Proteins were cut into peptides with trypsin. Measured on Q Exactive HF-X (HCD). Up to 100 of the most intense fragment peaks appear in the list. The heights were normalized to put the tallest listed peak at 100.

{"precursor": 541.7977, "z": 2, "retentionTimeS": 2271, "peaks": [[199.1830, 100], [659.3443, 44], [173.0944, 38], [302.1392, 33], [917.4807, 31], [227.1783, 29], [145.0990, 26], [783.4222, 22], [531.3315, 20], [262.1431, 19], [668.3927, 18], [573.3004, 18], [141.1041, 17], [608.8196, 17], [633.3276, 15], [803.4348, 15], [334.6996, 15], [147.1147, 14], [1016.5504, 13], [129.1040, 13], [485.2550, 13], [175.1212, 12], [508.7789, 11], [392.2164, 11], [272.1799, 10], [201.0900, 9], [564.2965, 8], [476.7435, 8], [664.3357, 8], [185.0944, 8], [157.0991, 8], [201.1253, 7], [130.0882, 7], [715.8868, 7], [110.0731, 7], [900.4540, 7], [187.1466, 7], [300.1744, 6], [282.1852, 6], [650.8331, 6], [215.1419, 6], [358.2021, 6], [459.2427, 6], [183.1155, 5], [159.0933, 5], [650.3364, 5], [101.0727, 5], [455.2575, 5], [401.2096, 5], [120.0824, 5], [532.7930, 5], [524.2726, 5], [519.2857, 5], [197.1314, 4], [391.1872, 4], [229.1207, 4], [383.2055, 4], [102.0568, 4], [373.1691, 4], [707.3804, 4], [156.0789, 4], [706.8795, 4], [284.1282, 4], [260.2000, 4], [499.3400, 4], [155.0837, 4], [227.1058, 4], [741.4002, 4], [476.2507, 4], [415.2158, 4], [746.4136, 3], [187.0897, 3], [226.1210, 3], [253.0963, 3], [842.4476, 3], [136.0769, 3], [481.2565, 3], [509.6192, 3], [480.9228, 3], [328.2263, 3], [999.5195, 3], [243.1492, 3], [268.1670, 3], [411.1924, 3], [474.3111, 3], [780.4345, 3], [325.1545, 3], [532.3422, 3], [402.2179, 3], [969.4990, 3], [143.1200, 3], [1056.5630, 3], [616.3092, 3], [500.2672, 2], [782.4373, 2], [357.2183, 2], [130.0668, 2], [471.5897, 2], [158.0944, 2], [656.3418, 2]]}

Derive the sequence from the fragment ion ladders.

Taking the precursor at m/z 541.7977 with its charge of 2+, we get a neutral mass of 1081.581 Da.

The y series is read from the C-terminus and starts from water plus a proton (19.018):
y1 175.1212: +156.1034 = R
y ion 474.3111: +299.1899 = a stretch that the mass alone does not identify
y ion 531.3315: +57.0204 = G
y ion 668.3927: +137.0612 = H
y ion 783.4222: +115.0295 = perhaps D
y ion 969.4990: +186.0768 = W
What remains between the final y ion and the whole peptide (MH+)? 113.09 = L/I

Result: LW[115.0295 Da]HG[299.1899 Da]R, incomplete where a mass is shown. Mass does not tell L from I, so L stands for either.

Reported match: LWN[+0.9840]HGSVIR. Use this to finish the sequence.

The gap of 115.0295 is N[+0.9840], calculated 115.027.
The gap of 299.1899 is SVI, calculated 299.185.
Its calculated mass is 1081.567 Da, and the precursor gives 1081.581.

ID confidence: near certain, 99%
Peak labels: y7 (783.4222); y5 (531.3315); y6 (668.3927); y6(2+) (334.6996); y8(2+) (485.2550); y1 (175.1212); y7(2+) (392.2164); a2 (272.1799); y8-17(2+) (476.7435); imm(H) (110.0731); b2 (300.1744); imm(W) (159.0933); p-18(2+) (532.7930); y7-18(2+) (383.2055); y8-18(2+) (476.2507); y4 (474.3111); y8 (969.4990); y1-17 (158.0944)